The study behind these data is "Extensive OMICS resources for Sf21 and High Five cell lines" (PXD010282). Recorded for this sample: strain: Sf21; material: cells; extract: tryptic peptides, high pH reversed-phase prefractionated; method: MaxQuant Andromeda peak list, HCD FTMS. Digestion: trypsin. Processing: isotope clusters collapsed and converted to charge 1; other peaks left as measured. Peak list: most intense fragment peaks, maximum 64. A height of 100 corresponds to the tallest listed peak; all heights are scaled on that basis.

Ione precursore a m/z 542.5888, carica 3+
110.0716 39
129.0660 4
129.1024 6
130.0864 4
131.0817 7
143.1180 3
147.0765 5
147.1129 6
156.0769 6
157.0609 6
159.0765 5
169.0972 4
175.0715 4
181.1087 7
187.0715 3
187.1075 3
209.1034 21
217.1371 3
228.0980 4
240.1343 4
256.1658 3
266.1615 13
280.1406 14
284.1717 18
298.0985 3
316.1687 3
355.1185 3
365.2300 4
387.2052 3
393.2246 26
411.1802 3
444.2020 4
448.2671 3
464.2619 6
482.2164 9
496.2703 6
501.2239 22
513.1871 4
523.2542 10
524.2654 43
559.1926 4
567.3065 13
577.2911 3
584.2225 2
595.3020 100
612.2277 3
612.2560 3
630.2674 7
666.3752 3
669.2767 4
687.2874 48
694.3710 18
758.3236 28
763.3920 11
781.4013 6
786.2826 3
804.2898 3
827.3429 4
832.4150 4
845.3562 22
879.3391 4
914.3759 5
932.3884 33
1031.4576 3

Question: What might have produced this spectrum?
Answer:
1. HAALMAVSSAGEGC[+57.0215]HK	almost certain

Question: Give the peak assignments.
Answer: 147.1129 (y_1), 284.1717 (y_2), 444.2020 (y_3), 501.2239 (y_4), 630.2674 (y_5), 687.2874 (y_6), 758.3236 (y_7), 845.3562 (y_8), 932.3884 (y_9), 1031.4576 (y_10), 209.1034 (b_2), 280.1406 (b_3), 393.2246 (b_4), 524.2654 (b_5), 595.3020 (b_6), 694.3710 (b_7), 781.4013 (b_8), 129.1024 (y_1-18), 130.0864 (y_1-17), 266.1615 (y_2-18), 612.2560 (y_5-18), 669.2767 (y_6-18), 827.3429 (y_8-18), 914.3759 (y_9-18), 577.2911 (b_6-18), 763.3920 (b_8-18), 181.1087 (a_2), 365.2300 (a_4), 496.2703 (a_5), 567.3065 (a_6), 666.3752 (a_7), 129.0660 (AG internal), 131.0817 (SA-28 internal), 147.0765 (SS-28 internal), 157.0609 (SS-18 internal), 159.0765 (SA internal), 169.0972 (VS-18 internal), 175.0715 (SS internal), 187.0715 (GE internal), 187.1075 (VS internal), 256.1658 (AAL internal), 298.0985 (C[+57.0215]H internal), 316.1687 (ALM internal), 355.1185 (GC[+57.0215]H internal), 387.2052 (AALM internal), 110.0716 (imm(H))